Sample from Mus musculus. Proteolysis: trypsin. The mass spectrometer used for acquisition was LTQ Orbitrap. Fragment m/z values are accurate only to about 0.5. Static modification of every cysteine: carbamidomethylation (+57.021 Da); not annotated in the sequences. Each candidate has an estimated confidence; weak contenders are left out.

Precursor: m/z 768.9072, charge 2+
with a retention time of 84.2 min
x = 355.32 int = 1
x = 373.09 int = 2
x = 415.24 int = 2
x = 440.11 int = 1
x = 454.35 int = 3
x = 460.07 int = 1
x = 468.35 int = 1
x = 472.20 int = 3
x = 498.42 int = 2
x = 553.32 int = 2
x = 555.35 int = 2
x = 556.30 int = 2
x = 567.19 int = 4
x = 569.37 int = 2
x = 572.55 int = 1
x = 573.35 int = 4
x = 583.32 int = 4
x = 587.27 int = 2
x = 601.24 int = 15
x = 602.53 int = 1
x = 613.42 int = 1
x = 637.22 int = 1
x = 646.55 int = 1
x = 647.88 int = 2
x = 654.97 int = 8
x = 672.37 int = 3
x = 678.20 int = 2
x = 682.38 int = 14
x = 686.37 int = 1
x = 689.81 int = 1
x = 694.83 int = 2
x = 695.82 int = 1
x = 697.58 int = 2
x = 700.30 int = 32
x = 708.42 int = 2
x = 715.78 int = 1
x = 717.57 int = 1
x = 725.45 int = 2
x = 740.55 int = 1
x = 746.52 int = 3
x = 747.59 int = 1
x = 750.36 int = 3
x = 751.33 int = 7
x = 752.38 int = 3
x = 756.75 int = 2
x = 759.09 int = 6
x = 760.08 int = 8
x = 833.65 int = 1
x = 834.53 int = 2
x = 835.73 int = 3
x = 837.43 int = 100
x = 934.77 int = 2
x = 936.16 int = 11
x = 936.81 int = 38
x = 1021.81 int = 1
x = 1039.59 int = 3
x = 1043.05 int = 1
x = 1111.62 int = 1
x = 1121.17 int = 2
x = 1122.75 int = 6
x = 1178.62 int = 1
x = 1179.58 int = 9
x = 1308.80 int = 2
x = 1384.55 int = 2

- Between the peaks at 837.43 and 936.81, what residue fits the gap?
  The residue matching the gap of 99.38 is valine (V), residue mass 99.07.

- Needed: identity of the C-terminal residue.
  Lysine (K)

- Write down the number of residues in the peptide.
  13 amino acid residues.

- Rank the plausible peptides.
  LDEGWVPLETMIK(+6.02)
Conf.: 0.99

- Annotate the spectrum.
  415.24 b4 | 573.35 a5 | 583.32 b5-H2O | 601.24 b5 | 654.97 y11^2+ | 672.37 a6 | 682.38 b6-H2O | 700.30 b6 | 760.08 precursor-H2O^2+ | 837.43 y7 | 936.81 y8 | 1039.59 b9 | 1179.58 y10 | 1384.55 b12

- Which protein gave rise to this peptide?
  Lupus La protein homolog (Ssb, P32067), residues 42 to 54.

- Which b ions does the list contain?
  b4, b5, b6, b9 and b12.

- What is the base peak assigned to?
  m/z 837.43, ion y7, the last 7 residues (PLETMIK), charge 1+.